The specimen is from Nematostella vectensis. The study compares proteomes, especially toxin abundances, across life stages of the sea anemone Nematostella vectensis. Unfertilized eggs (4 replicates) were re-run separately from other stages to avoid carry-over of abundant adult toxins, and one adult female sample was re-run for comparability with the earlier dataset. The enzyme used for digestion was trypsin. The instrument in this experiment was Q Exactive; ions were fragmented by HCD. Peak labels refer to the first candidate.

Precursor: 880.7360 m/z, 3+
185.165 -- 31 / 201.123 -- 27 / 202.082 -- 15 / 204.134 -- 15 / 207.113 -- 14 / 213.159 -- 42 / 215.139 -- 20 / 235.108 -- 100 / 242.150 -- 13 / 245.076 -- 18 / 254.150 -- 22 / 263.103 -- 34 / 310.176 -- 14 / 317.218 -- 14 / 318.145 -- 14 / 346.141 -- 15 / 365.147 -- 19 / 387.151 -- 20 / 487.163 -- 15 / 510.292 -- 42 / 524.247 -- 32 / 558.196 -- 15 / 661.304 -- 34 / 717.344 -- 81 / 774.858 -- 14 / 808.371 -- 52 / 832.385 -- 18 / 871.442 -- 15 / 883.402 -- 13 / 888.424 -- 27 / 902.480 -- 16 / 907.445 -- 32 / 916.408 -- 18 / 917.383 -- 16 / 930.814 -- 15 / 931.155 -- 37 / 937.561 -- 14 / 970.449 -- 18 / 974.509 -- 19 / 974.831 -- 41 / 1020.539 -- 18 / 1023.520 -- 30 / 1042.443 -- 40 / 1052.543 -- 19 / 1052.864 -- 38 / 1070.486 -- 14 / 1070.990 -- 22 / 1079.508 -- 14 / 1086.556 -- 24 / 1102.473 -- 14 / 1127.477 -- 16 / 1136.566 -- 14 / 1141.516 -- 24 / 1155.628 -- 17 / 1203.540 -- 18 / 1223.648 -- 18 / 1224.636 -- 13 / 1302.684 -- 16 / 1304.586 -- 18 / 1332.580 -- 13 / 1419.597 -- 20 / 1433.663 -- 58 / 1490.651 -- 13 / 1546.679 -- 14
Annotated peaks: {"y4": 524.247, "y5 +H": 661.304, "y6 +F": 808.371, "y7 +V": 907.445, "y8 +I": 1020.539, "y12": 1433.663, "y12++": 717.344, "y13++ +D": 774.858, "y14++ +N(deam)": 832.385, "y16++ +YL": 970.449, "y18++ +SN": 1070.990, "b4": 387.151, "b12": 1304.586, "internal-SNY": 365.147}
Top candidate: AAEDLSNYLN(deam)DPSNDIVFHGYER
Confidence in the match: tentative, 50%
Next best: AAEDLSNYLNDPSNDIVFHGYER isolated at M+1 - doubtful, 25%; AAEDLSN(deam)YLNDPSNDIVFHGYER - doubtful, 15%
Neutral mass: 2639.186 Da